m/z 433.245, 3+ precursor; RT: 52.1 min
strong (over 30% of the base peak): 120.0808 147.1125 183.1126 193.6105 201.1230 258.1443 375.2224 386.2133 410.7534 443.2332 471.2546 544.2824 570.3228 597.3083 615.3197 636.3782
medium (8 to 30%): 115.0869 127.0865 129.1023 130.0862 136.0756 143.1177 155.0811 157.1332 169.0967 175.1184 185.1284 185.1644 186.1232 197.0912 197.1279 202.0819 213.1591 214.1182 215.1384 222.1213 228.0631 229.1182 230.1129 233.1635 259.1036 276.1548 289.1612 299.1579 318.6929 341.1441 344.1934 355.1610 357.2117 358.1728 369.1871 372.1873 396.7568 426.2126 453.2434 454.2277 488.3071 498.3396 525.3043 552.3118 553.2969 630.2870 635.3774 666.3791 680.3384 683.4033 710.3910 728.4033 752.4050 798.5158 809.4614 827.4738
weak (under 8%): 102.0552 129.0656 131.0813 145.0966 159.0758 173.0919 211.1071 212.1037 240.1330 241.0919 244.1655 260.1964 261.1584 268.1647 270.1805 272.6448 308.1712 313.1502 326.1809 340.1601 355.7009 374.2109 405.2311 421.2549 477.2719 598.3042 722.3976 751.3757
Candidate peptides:
#1 VNSGIVIATGPGGR - almost certain, 98%
Mods: none
Molecular formula: C55H96N18O18
Calculated monoisotopic mass: 1296.7150 Da
Matched intensity: 64%
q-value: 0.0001
Source protein: Protein groES (AXG93_3016s1000, A0A176WBN8)
Location: 38-51
Taxon: Marchantia polymorpha
Residues whose order the peaks leave open: V1-N2, S3-G4
Annotation:
internal GP-CO: 127.0865
internal TG-CO: 131.0813
internal AT-CO: 145.0966
internal GP: 155.0811
internal IA-CO: 157.1332
internal TG: 159.0758
internal AT: 173.0919
y1: 175.1184
internal IA: 185.1284
internal IV-CO: 185.1644
a2: 186.1232
y4^2+: 193.6105
b2-NH3: 197.0912
internal NS: 202.0819
internal GPG: 212.1037
internal IV: 213.1591
b2: 214.1182
y5^2+: 222.1213
internal ATG: 230.1129
internal SGI-H2O: 240.1330
internal NSG-H2O: 241.0919
internal SGI: 258.1443
internal NSG: 259.1036
internal GIV: 270.1805
y6^2+: 272.6448
y3: 289.1612
y7-H2O^2+: 299.1579
internal TGPG: 313.1502
b4-H2O: 340.1601
b4-NH3: 341.1441
y8-H2O^2+: 355.7009
internal SGIV: 357.2117
b4: 358.1728
y4-NH3: 369.1871
internal NSGI: 372.1873
y4: 386.2133
y9-H2O^2+: 405.2311
y5-NH3: 426.2126
y5: 443.2332
b5-H2O: 453.2434
b5-NH3: 454.2277
b5: 471.2546
y6: 544.2824
b6-H2O: 552.3118
b6-NH3: 553.2969
b6: 570.3228
y7-H2O: 597.3083
y7: 615.3197
b7-NH3: 666.3791
b7: 683.4033
y8-H2O: 710.3910
y8: 728.4033
y9-H2O: 809.4614
y9: 827.4738

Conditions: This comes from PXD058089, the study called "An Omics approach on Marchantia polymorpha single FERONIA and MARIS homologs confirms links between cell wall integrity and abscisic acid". This one is from Marchantia polymorpha. Recorded for this sample: run type: fraction series; material: thallus with rhizoids; pooled conditions: Tak-1, Tak-2, Mpfer-1, Mpmri-1; extract: strong cation exchange fractionation; fraction: SCX fraction 5. The digesting enzyme was trypsin. Acquired on Q Exactive Plus with HCD.